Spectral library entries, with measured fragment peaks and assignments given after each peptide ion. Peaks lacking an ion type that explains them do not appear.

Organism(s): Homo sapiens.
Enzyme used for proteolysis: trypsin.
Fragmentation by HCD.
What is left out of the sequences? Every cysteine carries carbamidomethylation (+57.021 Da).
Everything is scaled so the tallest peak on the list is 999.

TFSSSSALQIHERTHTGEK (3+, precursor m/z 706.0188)
147.113 = 27 (y1+)
221.128 = 999 (a2+)
249.123 = 235 (b2+)
333.178 = 24 (y3+)
434.224 = 49 (y4+)
672.339 = 26 (y6+)
724.885 = 55 (y12++)
725.386 = 86 (y12++ 13C)
760.406 = 58 (y13++)
803.917 = 123 (y14++)
828.428 = 47 (y7+)
847.436 = 188 (y15++)
890.949 = 196 (y16++)
925.458 = 145 (y17-H2O++)
934.468 = 969 (y17++)
1008.000 = 46 (y18++)
1076.523 = 24 (y9-H2O+)
1094.529 = 130 (y9+)
1207.618 = 47 (y10+)
1208.627 = 63 (y10+ 13C)
Certainty: 99%

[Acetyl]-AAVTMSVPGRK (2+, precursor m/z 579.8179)
129.102 = 337 (y1-H2O+)
130.086 = 159 (y1-NH3+)
147.113 = 263 (y1+)
173.128 = 340 (VT-CO internal)
185.092 = 578 (b2+)
201.123 = 219 (VT internal)
254.150 = 77 (VPG internal)
256.165 = 359 (a3+)
272.160 = 102 (AVT internal)
284.160 = 546 (b3+)
367.197 = 385 (b4-H2O+)
379.207 = 122 (y7-NH3++)
385.208 = 415 (b4+)
438.241 = 205 (y8++)
457.287 = 677 (y4+)
487.776 = 97 (y9++)
498.233 = 120 (b5-H2O+)
556.356 = 187 (y5+)
570.814 = 76 (p-H2O++)
585.269 = 93 (b6-H2O+)
643.387 = 637 (y6+)
774.427 = 507 (y7+)
858.455 = 315 (y8-NH3+)
875.475 = 999 (y8+)
974.537 = 122 (y9+)
Certainty: 99%

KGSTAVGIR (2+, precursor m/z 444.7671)
112.087 = 16 (imm(R-NH3))
129.102 = 342 (VG-CO internal)
143.118 = 12 (AV-CO internal)
157.097 = 11 (VG internal)
158.092 = 47 (y1-NH3+)
168.113 = 16 (b2-H2O+)
169.097 = 49 (b2-NH3+)
171.113 = 21 (AV internal)
173.092 = 13 (TA internal)
175.119 = 178 (y1+)
186.124 = 62 (b2+)
228.134 = 11 (AVG internal)
256.129 = 17 (b3-NH3+)
271.177 = 16 (y2-NH3+)
273.156 = 17 (b3+)
288.203 = 12 (y2+)
317.145 = 30 (GSTA internal)
328.198 = 51 (y3-NH3+)
345.224 = 80 (y3+)
357.176 = 12 (b4-NH3+)
427.226 = 21 (b5-H2O+)
427.270 = 26 (y4-NH3+)
435.761 = 51 (p-H2O++)
436.253 = 97 (p-NH3++)
515.330 = 138 (y5+)
598.365 = 13 (y6-H2O+)
601.329 = 23 (b7+)
616.378 = 127 (y6+)
685.400 = 35 (y7-H2O+)
703.410 = 274 (y7+)
742.421 = 63 (y8-H2O+)
760.431 = 999 (y8+)
Certainty: 99%

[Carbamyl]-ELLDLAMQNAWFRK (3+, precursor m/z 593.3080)
145.061 = 326 (a1+)
173.056 = 999 (b1+)
199.180 = 131 (LL-CO internal)
201.124 = 236 (LD-CO internal)
227.175 = 60 (LL internal)
229.118 = 286 (LD internal)
258.145 = 57 (a2+)
260.106 = 58 (MQ internal)
286.139 = 421 (b2+)
300.155 = 253 (DLA internal)
303.213 = 93 (y2+)
342.203 = 309 (LLD internal)
399.226 = 30 (b3+)
413.240 = 94 (LDLA internal)
431.196 = 61 (DLAM internal)
450.284 = 136 (y3+)
466.744 = 56 (y7-NH3++)
475.252 = 33 (y7++)
514.247 = 23 (b4+)
540.774 = 194 (y8++)
567.780 = 30 (y9-NH3++)
576.292 = 358 (y9++)
624.321 = 27 (y10-NH3++)
632.835 = 329 (y10++)
636.362 = 250 (y4+)
681.347 = 25 (y11-H2O++)
681.844 = 33 (y11-H2O++ 13C)
690.349 = 462 (y11++)
707.399 = 191 (y5+)
746.891 = 322 (y12++)
803.430 = 242 (y13++)
821.440 = 465 (y6+)
932.478 = 127 (y7-NH3+)
949.501 = 597 (y7+)
1063.522 = 88 (y8-NH3+)
1080.540 = 519 (y8+)
1134.552 = 66 (y9-NH3+)
1151.577 = 383 (y9+)
1264.656 = 67 (y10+)
1379.688 = 79 (y11+)
Certainty: 99%